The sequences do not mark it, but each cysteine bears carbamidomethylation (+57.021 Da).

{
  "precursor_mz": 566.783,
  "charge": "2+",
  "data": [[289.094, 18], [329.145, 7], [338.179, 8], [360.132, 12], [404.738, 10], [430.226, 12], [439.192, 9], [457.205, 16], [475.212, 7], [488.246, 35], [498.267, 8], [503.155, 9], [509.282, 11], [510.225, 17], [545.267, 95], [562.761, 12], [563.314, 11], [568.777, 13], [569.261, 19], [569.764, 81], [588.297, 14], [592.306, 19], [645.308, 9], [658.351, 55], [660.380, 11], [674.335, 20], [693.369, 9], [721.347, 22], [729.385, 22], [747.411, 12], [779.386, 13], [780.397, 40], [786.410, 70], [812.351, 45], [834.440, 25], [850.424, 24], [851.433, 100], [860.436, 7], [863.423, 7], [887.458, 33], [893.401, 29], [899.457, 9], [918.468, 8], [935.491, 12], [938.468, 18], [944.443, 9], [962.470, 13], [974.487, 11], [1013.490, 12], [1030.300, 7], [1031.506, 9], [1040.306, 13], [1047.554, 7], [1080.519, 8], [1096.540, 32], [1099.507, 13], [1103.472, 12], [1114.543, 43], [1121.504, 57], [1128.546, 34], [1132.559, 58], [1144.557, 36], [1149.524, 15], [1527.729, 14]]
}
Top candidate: TGSTGALGPSER
P(correct): 99%
PTMs: none
Elemental formula: C45H77N15O19
Theoretical neutral mass: 1131.5520 Da
Share of listed intensity explained: 31%
Bonds covered: 8 of 11
Source protein: Protein phosphatase 1 regulatory subunit 12C (Ppp1r12c, Q3UMT1)
Location: 429-440
Taxon: Mus musculus
Assignments:
- y_5, 545.27
- y_8, 786.41
- p, 1132.56
- y_6, 658.35
- y_4, 488.25
- y_9, 887.46
- y_7, 729.39
- b_6-H2O, 457.21
- b_7, 588.30
- y_11-H2O, 1013.49
- y_10, 974.49
- y_11, 1031.51
- b_6, 475.21
- b_4-H2O, 329.15

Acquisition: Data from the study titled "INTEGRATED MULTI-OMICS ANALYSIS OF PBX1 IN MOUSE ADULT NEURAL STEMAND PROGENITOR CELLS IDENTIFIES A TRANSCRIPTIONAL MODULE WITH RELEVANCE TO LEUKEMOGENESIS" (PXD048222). Taxonomy: Mus musculus. Digestion was done with trypsin. Instrument for these spectra: timsTOF Pro 2. Note that fragments of known charge are reported as if singly charged.